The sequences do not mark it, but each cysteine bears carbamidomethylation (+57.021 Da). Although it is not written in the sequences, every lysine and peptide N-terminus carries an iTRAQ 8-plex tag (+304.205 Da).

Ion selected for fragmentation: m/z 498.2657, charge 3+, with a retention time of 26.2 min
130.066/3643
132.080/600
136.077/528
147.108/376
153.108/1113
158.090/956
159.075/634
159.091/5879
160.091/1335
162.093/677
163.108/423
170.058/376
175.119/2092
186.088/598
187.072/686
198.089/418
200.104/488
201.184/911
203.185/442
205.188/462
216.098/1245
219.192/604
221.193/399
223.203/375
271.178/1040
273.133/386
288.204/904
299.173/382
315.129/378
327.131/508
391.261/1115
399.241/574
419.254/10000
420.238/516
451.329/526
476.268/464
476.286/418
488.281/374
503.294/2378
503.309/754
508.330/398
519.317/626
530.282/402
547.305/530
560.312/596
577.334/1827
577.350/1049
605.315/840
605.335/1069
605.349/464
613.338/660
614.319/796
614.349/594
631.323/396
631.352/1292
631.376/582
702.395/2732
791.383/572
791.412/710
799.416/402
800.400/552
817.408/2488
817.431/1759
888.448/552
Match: NWADAQSQLR
Confidence in the match: 99%
Chemical formula: C57[13C]7H101N20[15N]O20
Share of listed intensity explained: 62%
Backbone bonds with an ion: 8 of 9
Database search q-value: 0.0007
Protein match: Protein transport protein SEC23 (SEC23B, A0ABI7VWI9)
Location: 504-513
Species: Felis catus
Precursor neutral mass: 1491.775 Da
Stretches of unproven order: S7-Q8
Annotated peaks: {"y1-NH3": 158.09, "int(AD-CO)": 159.08, "Imm-W": 159.09, "y1": 175.12, "int(AD)": 187.07, "int(QS-H2O)": 198.09, "int(AQ)": 200.10, "int(QS)": 216.10, "y2-NH3": 271.18, "y2": 288.20, "int(DAQ)": 315.13, "a1": 391.26, "y3-NH3": 399.24, "b1": 419.25, "y4": 503.29, "a2": 577.33, "b2": 605.34, "y5-H2O": 613.34, "y5-NH3": 614.32, "y5": 631.35, "y6": 702.40, "b4": 791.41, "y7-H2O": 799.42, "y7-NH3": 800.40, "y7": 817.41, "y8": 888.45}

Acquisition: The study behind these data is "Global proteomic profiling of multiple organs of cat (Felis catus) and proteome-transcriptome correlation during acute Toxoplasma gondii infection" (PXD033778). The origin of the sample is Felis catus. Recorded for this sample: time: 7 days post-infection. Digestion protease: trypsin. Which instrument? TripleTOF 5600.